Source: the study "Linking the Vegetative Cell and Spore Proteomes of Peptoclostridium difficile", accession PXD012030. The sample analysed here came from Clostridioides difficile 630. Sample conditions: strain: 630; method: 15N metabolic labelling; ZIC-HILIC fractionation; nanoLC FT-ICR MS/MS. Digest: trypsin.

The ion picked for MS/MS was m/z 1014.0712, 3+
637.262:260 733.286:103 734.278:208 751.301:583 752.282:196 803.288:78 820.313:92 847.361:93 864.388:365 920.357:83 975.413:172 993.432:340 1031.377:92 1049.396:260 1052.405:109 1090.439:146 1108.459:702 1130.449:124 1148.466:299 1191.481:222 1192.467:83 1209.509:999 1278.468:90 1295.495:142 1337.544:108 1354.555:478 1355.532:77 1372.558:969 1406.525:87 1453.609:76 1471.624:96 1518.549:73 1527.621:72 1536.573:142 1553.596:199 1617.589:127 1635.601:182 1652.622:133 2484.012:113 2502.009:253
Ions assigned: {"y(5)": 637.262, "y(6) +N": 751.301, "y(7) +I": 864.388, "y(8) +E": 993.432, "y(9) +D": 1108.459, "y(10) +T": 1209.509, "y(11) +Y": 1372.558, "y(12) +V": 1471.624, "b(6)": 733.286, "b(7) +S": 820.313, "y(6)-NH3": 734.278, "y(7)-NH3": 847.361, "y(8)-H2O": 975.413, "y(9)-H2O": 1090.439, "y(10)-H2O": 1191.481, "y(10)-NH3": 1192.467, "y(11)-H2O": 1354.555, "y(11)-NH3": 1355.532, "y(12)-H2O": 1453.609, "b(7)-NH3": 803.288}
Potential peptides:
1) MMNQPMSTM[+15.9949]NEEEVYTDEINSEDMR | 0.85
Modified residues: oxidation on M9
Elemental formula: C120H190N32O50S5
Theoretical neutral mass: 3039.1912 Da
Matched intensity: 68%
Backbone bonds with an ion: 10 of 24
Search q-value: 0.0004